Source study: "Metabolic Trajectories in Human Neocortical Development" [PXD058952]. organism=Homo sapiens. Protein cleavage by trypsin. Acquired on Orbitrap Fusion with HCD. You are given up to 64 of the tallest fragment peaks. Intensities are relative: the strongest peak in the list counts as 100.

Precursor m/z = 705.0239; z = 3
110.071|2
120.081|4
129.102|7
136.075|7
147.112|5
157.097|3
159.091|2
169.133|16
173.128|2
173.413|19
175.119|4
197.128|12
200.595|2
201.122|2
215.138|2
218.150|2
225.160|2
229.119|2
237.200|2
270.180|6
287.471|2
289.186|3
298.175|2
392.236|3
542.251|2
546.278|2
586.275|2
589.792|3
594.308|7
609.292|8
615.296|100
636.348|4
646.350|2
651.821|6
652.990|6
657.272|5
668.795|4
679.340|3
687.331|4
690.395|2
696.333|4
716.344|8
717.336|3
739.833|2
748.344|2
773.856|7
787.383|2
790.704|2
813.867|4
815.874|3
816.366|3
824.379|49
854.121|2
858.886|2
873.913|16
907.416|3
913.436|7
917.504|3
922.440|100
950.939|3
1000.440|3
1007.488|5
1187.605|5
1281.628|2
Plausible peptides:
1. VGIPVTDEN(deam)GNRLGESANAAK | near certain, 98%
Calculated mass: 2112.0447 Da
Error: +2.4 ppm
Intensity explained: 75%
From protein: Sideroflexin-1 (SFXN1, Q9H9B4)
Organism: Homo sapiens
Neutral mass: 2112.050 Da
Ions assigned: a2 129.102 | y1 147.112 | b2 157.097 | internal PV-CO 169.133 | internal PV 197.128 | y2-NH3 201.122 | y2 218.150 | b3 270.180 | y3 289.186 | internal PVT 298.175 | y12++ 594.308 | y18+++ 615.296 | y13++ 651.821 | y19+++ 652.990 | internal PVTDEN(deam) 657.272 | y14++ 716.344 | y15++ 773.856 | y16-NH3++ 815.874 | y16++ 824.379 | y17++ 873.913 | y18-H2O++ 913.436 | y18++ 922.440 | y20++ 1007.488 | y12 1187.605